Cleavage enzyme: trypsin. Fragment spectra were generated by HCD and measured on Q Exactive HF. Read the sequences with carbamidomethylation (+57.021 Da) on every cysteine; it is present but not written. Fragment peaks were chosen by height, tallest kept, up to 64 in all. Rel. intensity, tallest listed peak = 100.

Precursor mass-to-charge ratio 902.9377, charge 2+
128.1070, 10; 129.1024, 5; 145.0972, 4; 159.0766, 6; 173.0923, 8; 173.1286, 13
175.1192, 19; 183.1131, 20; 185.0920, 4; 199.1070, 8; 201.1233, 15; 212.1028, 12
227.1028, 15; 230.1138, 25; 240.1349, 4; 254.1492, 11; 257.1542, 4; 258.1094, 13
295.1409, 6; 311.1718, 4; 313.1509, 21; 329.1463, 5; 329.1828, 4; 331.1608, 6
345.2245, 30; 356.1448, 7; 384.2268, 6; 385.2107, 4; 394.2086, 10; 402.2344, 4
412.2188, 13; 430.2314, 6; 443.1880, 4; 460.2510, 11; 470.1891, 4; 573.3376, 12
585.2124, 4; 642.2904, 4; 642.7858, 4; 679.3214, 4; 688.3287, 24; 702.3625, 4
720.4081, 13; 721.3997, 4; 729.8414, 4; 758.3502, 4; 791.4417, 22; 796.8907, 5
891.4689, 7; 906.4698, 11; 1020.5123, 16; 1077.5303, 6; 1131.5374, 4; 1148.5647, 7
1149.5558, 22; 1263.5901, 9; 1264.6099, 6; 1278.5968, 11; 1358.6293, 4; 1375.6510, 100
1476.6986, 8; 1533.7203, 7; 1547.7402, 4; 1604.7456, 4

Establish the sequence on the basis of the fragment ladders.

Precursor m/z 902.9377 at 2+ works out to 1803.861 Da neutral mass.

y ions read from the C-terminal end; the starting point is water plus a proton (19.018):
y1 175.1192: +156.1014 = R
y3 345.2245: +170.1053 = a gap that could be A + V, or G + L/I
y4 460.2510: +115.0265 = D
y5 573.3376: +113.0866 = L/I
y6 720.4081: +147.0705 = F
y7 791.4417: +71.0336 = A
y8 906.4698: +115.0281 = D
y9 1020.5123: +114.0425 = N
y10 1149.5558: +129.0435 = E
y11 1278.5968: +129.0410 = E
y12 1375.6510: +97.0542 = P
y13 1476.6986: +101.0476 = T
y14 1533.7203: +57.0217 = G
y15 1604.7456: +71.0253 = A
Last y -> MH+ (whole peptide): 200.12 = a gap that could be L/I + S, or T + V

In the b series, reading runs from the N-terminus and begins at a proton (1.007):
b2 201.1233: +200.1160 = a gap that could be L/I + S, or T + V
b 329.1828: +128.0595 = a gap that could be Q, or A + G
b 430.2314: +101.0486 = T

These steps get as far as <200.1160>AGTPEENDAFLD<170.1053>R, leaving the gaps open. Mass does not tell L from I, so L stands for either.

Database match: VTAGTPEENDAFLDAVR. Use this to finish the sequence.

VT weighs 200.116, for the gap of 200.1160.
AV weighs 170.106, for the gap of 170.1053.
Total: 1803.864 Da calculated, 1803.861 Da from the precursor.

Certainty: 99%
Fragment ions: internal TA-CO 145.0972, internal GT 159.0766, internal TA 173.0923, a2+ 173.1286, y1+ 175.1192, b2-H2O+ 183.1131, internal TP 199.1070, b2+ 201.1233, internal TAG-H2O 212.1028, internal PE 227.1028, internal TAG 230.1138, b3-H2O+ 254.1492, b4-H2O+ 311.1718, b4+ 329.1828, internal TAGT 331.1608, y3+ 345.2245, internal PEE 356.1448, a5+ 402.2344, b5-H2O+ 412.2188, b5+ 430.2314, y4+ 460.2510, internal PEEN 470.1891, y5+ 573.3376, internal PEEND 585.2124, y12-H2O++ 679.3214, y12++ 688.3287, y6+ 720.4081, y13-H2O++ 729.8414, y7+ 791.4417, y8+ 906.4698, y9+ 1020.5123, y10-H2O+ 1131.5374, y10+ 1149.5558, y11+ 1278.5968, y12-NH3+ 1358.6293, y12+ 1375.6510, y13+ 1476.6986, y14+ 1533.7203, y15+ 1604.7456